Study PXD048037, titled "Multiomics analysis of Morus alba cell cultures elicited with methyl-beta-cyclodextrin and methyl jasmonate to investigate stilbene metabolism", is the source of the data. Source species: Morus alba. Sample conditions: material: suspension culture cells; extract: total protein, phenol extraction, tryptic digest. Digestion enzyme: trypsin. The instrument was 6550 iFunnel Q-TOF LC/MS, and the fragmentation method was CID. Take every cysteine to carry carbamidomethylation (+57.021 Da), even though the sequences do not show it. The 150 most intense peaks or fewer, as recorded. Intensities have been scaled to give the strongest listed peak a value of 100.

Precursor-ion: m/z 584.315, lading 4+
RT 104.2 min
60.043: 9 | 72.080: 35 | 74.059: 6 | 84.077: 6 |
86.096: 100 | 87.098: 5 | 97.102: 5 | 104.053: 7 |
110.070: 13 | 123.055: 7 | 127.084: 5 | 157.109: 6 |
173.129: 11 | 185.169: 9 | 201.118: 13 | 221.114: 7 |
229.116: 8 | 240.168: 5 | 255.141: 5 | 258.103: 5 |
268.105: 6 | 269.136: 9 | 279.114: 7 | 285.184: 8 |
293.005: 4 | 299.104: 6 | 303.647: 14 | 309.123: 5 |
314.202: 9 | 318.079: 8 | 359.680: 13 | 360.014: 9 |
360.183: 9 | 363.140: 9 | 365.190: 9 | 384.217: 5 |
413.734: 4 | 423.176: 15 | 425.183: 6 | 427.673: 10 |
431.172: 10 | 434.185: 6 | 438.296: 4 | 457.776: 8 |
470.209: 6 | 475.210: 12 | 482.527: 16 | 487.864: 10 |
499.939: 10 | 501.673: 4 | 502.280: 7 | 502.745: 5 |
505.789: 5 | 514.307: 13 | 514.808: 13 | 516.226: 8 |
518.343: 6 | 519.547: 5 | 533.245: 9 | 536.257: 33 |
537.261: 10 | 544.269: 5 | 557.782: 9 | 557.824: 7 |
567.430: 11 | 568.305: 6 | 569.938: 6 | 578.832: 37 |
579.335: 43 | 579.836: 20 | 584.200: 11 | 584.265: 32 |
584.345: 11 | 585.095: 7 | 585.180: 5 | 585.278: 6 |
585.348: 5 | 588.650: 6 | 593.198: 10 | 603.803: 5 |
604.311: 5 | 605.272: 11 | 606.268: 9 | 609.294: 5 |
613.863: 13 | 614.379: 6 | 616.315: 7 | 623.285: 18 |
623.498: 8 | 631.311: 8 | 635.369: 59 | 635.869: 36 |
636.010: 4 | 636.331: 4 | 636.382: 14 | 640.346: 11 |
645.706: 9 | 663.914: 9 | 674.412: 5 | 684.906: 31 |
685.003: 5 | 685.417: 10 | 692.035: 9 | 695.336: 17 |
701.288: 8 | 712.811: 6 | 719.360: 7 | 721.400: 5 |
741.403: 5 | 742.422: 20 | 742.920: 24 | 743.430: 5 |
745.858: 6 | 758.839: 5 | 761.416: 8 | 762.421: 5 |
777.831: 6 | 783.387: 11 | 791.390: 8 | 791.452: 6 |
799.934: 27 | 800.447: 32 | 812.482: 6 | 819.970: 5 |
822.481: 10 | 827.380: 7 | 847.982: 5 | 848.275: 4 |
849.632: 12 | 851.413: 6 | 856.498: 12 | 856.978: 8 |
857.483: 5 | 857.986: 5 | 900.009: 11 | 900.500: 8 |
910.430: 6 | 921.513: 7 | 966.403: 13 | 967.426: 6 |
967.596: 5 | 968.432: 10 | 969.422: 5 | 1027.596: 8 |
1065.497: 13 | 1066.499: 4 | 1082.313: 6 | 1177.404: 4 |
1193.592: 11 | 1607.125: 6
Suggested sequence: HNGNISLDDVIEIAK[Carbamyl]IMRPR, probability 0.80
Marked peaks: 86.096 [imm. L/I], 635.369 [y10 2+], 579.335 [y9 2+ isotope], 578.832 [y9 2+], 635.869 [y10 2+ isotope], 72.080 [imm. V], 536.257 [b5], 684.906 [y11 2+], 799.934 [y13 2+], 742.920 [y12 2+ isotope], 579.836 [y9 2+ 2nd isotope], 742.422 [y12 2+], 623.285 [b6], 423.176 [b4], 359.680 [b7-H2O 2+], 514.808 [y8 2+ isotope], 1065.497 [b10], 110.070 [imm. H], 514.307 [y8 2+], 475.210 [b9-NH3 2+], 605.272 [b6-H2O], 900.009 [y15 2+], 537.261 [b5 isotope], 60.043 [imm. S], 533.245 [b10 2+], 360.183 [b7-H2O 2+ isotope], 1027.596 [y8], 229.116 [internal LD], 457.776 [y7 2+], 104.053 [imm. M], 719.360 [b7-NH3], 851.413 [b8], 157.109 [y1-H2O], 87.098 [imm. L/I isotope], 505.789 [y8-NH3 2+], 255.141 [y2-NH3], 413.734 [y6-NH3 2+], 1066.499 [b10 isotope], 636.331 [b17 3+]